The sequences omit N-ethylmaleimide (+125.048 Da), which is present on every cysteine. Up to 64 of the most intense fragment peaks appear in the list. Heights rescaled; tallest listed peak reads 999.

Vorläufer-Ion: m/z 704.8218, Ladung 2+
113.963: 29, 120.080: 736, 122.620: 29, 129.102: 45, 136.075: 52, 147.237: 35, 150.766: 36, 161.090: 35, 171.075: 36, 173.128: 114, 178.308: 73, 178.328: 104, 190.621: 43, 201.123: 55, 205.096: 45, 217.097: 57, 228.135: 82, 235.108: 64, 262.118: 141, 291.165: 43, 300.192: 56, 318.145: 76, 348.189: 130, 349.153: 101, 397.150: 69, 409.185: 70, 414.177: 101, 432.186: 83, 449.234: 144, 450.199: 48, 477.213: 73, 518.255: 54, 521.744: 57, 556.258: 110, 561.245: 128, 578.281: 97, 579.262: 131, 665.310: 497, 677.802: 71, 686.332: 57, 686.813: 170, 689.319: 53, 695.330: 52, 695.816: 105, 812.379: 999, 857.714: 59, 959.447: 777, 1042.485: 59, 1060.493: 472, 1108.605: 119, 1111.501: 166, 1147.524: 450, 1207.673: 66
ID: GGFSTFFSETGSGK
Confidence in the match: very high
Elemental formula: C63H89N15O22; Calculated mass: 1407.6307 Da; Error: -1.1 ppm; Intensity explained: 72%; Observed mass: 1407.629 Da; Cleavage: one end was not made by the enzyme; Order not shown by the fragments: G1-F3, S12-K14
Fragment assignments: 812.38: y8, 959.45: y9, 120.08: immonium F, 665.31: y7, 1060.49: y10, 1147.52: y11, 449.23: y5, 262.12: b3, 579.26: b6-H2O, 348.19: y4, 561.25: y6-NH3, 695.82: precursor-H2O^2, 349.15: b4, 578.28: y6, 432.19: b5-H2O, 235.11: FS internal, 1042.49: y10-H2O, 217.10: FS-H2O internal, 521.74: y10-H2O^2, 450.20: b5, 129.10: y1-H2O, 205.10: GF internal, 291.17: y3

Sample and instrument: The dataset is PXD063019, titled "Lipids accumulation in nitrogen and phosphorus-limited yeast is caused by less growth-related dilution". The study's record names Yarrowia lipolytica and Rhodotorula toruloides. The sample: strain: IFO0880; material: cells; method: label-free data-dependent acquisition, Orbitrap Fusion Lumos. Proteins were subjected to digestion with trypsin. Note that fragmentation was by HCD.